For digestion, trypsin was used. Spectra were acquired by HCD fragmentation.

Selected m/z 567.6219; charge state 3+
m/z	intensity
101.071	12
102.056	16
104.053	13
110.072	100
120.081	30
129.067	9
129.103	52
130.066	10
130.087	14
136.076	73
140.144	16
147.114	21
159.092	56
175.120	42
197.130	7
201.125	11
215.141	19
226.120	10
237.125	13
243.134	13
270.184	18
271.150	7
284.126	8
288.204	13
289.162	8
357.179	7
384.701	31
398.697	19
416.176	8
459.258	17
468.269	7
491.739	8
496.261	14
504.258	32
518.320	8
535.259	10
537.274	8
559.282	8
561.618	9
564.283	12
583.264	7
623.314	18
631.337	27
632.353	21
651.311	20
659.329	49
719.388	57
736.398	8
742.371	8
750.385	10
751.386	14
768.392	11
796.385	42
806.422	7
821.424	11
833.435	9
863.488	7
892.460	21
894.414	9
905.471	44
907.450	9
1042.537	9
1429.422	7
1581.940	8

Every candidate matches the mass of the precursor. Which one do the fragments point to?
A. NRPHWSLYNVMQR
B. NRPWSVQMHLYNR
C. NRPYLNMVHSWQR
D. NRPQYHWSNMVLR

Option D.

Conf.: 0.99
Fragment annotation:
101.07: Q immonium
104.05: M immonium
110.07: H immonium
136.08: Y immonium
159.09: W immonium
175.12: y1
226.12: int(PQ)
271.15: b2
288.20: y2
398.70: b6(2+)
468.27: a4
491.74: b7(2+)
496.26: b4
518.32: y4
535.26: b8(2+)
561.62: p-18(3+)
583.26: b9-18(2+)
631.34: a5
632.35: y5
659.33: b5
719.39: y6
768.39: a6
796.39: b6
905.47: y7
1042.54: y8